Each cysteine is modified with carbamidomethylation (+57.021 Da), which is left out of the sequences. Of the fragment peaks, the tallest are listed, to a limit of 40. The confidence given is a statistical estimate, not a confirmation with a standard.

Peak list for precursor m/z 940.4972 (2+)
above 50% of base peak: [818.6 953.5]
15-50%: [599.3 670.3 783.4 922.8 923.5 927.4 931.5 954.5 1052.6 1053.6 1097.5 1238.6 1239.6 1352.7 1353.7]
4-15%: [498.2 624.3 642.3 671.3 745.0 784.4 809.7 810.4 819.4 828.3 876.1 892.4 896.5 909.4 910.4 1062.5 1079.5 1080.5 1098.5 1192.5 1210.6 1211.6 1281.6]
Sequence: EDFK(+8)NWVGILATNTQK(+8) (prob. 99%)
Mods: a heavy SILAC label on K4 and a heavy SILAC label on K16; Monoisotopic mass: 1878.9811 Da; Matched intensity: 85%; Bonds covered: 12 of 15; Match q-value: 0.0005; Source protein: Interferon-induced GTP-binding protein Mx2 (MX2, P20592); Protein positions: 456-471; Observed mass: 1878.980 Da; Stretches of unproven order: N13-K16
Fragment matches: 498.2 = y4, 599.3 = y5, 670.3 = y6, 783.4 = y7, 896.5 = y8, 953.5 = y9, 1052.6 = y10, 1238.6 = y11, 1352.7 = y12, 745.0 = y13++, 818.6 = y14++, 876.1 = y15++, 642.3 = b5, 828.3 = b6, 927.4 = b7, 1097.5 = b9, 1210.6 = b10, 1281.6 = b11, 624.3 = b5-H2O, 810.4 = b6-H2O, 909.4 = b7-H2O, 1079.5 = b9-H2O, 1192.5 = b10-H2O, 931.5 = precursor-H2O++, 671.3 = y6 M+1, 784.4 = y7 M+1, 954.5 = y9 M+1, 1053.6 = y10 M+1, 1098.5 = b9 M+1, 1211.6 = b10 M+1, 1239.6 = y11 M+1, 1353.7 = y12 M+1

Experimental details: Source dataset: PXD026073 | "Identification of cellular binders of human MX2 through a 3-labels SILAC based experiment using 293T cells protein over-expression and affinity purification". The biological material was derived from Homo sapiens. Conditions of this sample: strain: 293T; material: cell lysate; extract: streptavidin affinity purification. The proteins underwent trypsin digestion. Instrument for these spectra: LTQ Orbitrap Velos. Fragment masses are of low resolution, good to about 0.5 m/z.